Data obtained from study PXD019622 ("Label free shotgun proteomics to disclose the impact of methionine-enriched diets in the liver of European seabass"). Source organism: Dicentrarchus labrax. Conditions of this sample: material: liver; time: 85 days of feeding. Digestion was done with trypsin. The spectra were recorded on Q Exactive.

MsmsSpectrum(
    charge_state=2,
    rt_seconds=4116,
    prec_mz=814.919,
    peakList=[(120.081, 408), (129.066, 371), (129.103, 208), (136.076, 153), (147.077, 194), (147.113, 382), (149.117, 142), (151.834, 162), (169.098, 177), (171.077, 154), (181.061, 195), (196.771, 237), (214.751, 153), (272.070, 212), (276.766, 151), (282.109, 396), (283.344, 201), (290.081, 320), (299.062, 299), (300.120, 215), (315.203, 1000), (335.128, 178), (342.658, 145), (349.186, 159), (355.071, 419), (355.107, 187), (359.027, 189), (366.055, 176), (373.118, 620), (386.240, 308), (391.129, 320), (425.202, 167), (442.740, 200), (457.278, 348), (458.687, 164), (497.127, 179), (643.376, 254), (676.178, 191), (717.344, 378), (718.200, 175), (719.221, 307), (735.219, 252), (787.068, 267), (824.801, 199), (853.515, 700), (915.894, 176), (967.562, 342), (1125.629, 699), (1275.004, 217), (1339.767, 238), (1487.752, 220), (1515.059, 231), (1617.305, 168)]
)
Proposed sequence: EC(+57.02)TLGTNPISVAAPAK - 0.99
Modified residues: carbamidomethylation on C2 | Elemental formula: C69H117N19O24S | Explained intensity: 41% | Bonds covered: 10 of 15 | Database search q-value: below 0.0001 | Protein match: Malate dehydrogenase (LOC127352788, A0A8C4IFI1) | Protein positions: 154-169 | Species: Dicentrarchus labrax | Precursor neutral mass: 1627.823 Da
Fragment annotation:
129.103  y1-H2O
147.113  y1
272.070  b2-H2O
290.081  b2
315.203  y3
373.118  b3-H2O
386.240  y4
391.129  b3
457.278  y5
643.376  y7
853.515  y9
967.562  y10
1125.629  y12
1339.767  y14